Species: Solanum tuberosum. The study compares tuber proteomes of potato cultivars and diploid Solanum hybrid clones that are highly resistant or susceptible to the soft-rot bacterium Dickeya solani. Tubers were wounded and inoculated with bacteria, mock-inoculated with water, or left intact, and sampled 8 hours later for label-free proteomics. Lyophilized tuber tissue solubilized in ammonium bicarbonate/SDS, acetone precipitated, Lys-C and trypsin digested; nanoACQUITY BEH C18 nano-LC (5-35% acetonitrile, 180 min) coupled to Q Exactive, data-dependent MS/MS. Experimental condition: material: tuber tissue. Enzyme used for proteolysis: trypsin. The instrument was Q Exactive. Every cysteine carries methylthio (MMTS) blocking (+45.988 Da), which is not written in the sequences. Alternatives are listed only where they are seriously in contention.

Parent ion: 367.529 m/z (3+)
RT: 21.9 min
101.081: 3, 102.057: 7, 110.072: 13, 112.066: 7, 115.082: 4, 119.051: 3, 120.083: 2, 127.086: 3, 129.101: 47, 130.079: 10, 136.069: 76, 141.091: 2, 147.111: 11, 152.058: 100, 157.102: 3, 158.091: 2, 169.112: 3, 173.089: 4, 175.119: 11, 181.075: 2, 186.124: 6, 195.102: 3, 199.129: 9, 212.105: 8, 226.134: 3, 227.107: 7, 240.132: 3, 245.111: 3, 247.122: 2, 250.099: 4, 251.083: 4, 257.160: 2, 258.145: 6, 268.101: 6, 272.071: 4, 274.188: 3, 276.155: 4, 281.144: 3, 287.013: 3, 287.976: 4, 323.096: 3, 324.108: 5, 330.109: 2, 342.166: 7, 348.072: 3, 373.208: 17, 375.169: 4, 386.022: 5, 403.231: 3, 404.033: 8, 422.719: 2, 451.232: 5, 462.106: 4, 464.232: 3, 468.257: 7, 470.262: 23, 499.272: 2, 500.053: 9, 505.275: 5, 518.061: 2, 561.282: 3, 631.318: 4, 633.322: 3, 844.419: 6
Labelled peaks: y1-H2O 129.101, y1 147.111, b3-NH3 240.132, b3 257.160, y2-H2O 258.145, y2 276.155, y3 373.208, y7²⁺ 422.719, b5-NH3 451.232, b5 468.257, y4 470.262, b6 631.318, y5 633.322, y7 844.419
Best candidate: AGKPNYPPEK (0.99)
Modifications: none
Elemental formula: C50H77N13O15
Calculated monoisotopic mass: 1099.5662 Da
Matched intensity: 26%
Bonds covered: 6 of 9
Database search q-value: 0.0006
Precursor neutral mass: 1099.565 Da
Stretches of unproven order: A1-K3, P4-N5